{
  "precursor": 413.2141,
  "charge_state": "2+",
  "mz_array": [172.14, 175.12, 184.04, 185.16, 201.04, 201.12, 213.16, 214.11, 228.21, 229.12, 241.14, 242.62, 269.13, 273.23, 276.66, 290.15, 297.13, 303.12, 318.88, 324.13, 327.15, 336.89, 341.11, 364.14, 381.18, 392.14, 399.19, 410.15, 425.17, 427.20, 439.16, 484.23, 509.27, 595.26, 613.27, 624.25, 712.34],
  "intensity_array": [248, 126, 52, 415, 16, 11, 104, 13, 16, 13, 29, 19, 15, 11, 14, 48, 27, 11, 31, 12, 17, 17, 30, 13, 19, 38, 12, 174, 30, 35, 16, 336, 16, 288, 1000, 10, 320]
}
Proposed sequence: LVEGHDR 0.99
Modifications: none | Formula: C34H56N12O12 | Monoisotopic mass: 824.4141 Da | Source protein: Supervillin (SVIL, O95425) | Specificity: one end was not made by the enzyme | Residues the ladder does not order: none
Peaks accounted for:
175.12  y1+
185.16  a2+
201.12  internal-VE-CO
213.16  b2+
229.12  internal-VE
242.62  y4++
290.15  y2+
324.13  internal-EGH
427.20  y3+
439.16  internal-EGHD
484.23  y4+
595.26  y5-H2O+
613.27  y5+
712.34  y6+

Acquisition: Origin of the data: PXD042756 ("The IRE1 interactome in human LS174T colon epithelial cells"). Species: Homo sapiens. Affinity purification mass spectrometry in LS174T colon epithelial cells compared interaction partners of FLAG-tagged IRE1beta and IRE1alpha against empty-vector control cells. Transgene expression was induced with doxycycline, with three pulldown repeats per condition. Experimental condition: strain: LS174T; material: colon epithelial cell line. Protein cleavage by trypsin. Instrument for these spectra: Q Exactive. Charge deconvolution was applied to those fragments whose charge was readable.